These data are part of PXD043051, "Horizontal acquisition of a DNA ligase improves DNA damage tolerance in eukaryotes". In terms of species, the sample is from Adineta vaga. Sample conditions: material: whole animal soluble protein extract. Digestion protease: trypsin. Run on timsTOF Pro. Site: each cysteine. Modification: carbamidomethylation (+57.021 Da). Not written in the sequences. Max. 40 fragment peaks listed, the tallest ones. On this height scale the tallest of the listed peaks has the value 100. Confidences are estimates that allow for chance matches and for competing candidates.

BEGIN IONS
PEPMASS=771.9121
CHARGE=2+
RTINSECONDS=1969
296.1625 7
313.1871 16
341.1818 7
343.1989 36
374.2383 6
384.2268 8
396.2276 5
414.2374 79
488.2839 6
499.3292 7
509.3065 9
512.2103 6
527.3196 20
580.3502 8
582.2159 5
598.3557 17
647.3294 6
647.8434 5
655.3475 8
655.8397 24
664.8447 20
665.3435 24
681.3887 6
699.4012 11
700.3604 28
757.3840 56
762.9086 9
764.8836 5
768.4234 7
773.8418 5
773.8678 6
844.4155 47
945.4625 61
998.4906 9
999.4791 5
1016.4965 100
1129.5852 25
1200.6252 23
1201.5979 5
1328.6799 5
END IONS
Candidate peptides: {"TIQAIATSGPDNQVK": 0.99}
Formula: C65H111N19O24
Calculated mass: 1541.8049 Da
Explained intensity: 90%
Bond coverage: 10 of 14
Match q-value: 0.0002
Observed mass: 1541.810 Da
Residues the ladder does not order: T1-I2, P10-D11, Q13-K15
Peaks accounted for: 374.2383: y3 +QVK, 488.2839: y4 +N, 700.3604: y6 +PD, 757.3840: y7 +G, 844.4155: y8 +S, 945.4625: y9 +T, 1016.4965: y10 +A, 1129.5852: y11 +I, 1200.6252: y12 +A, 1328.6799: y13 +Q, 664.8447: y13++, 343.1989: b3 +TIQ, 414.2374: b4 +A, 527.3196: b5 +I, 598.3557: b6 +A, 699.4012: b7 +T, 998.4906: y10-H2O, 999.4791: y10-NH3, 655.8397: y13-H2O++, 396.2276: b4-H2O, 509.3065: b5-H2O, 580.3502: b6-H2O, 681.3887: b7-H2O, 768.4234: b8-H2O, 762.9086: precursor-H2O++, 313.1871: IQA internal, 384.2268: QAIA internal, 665.3435: y13++ isotope